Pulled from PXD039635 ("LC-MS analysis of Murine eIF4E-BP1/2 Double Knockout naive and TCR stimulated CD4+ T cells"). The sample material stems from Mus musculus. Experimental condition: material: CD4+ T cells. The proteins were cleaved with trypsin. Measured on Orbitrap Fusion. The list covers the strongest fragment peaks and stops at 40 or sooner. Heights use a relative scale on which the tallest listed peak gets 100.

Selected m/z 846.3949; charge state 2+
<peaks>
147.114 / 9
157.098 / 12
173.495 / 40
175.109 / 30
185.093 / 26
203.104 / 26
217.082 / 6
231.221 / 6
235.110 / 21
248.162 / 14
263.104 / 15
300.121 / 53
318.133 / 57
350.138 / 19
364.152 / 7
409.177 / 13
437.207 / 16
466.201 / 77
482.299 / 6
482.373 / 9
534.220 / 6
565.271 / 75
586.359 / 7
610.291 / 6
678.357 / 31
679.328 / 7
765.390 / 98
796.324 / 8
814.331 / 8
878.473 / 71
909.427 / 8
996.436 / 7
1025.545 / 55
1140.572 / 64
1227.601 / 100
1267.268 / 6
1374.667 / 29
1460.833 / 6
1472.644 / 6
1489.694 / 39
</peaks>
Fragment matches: 147.114 -> y1, 157.098 -> VG internal, 175.109 -> a2, 185.093 -> b2-18, 203.104 -> b2, 217.082 -> TD internal, 235.110 -> FS internal, 248.162 -> y2, 263.104 -> DF internal, 300.121 -> b3-18, 318.133 -> b3, 350.138 -> DFS internal, 364.152 -> TDF internal, 409.177 -> y3, 466.201 -> y4, 534.220 -> b5-18, 565.271 -> y5, 678.357 -> y6, 679.328 -> y12-17^2, 765.390 -> y7, 796.324 -> b7-18, 814.331 -> b7, 878.473 -> y8, 996.436 -> b9-18, 1025.545 -> y9, 1140.572 -> y10, 1227.601 -> y11, 1374.667 -> y12, 1489.694 -> y13
Top candidate: TTDFSDFLSIVGC[+58.0055]TK, 99%
Modifications: carboxymethylation on C13
Formula: C74H114N16O27S
Calculated monoisotopic mass: 1690.7760 Da
Explained intensity: 89%
Cleavages seen: 13 of 14
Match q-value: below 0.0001
Species: Mus musculus
Order taken from the database: none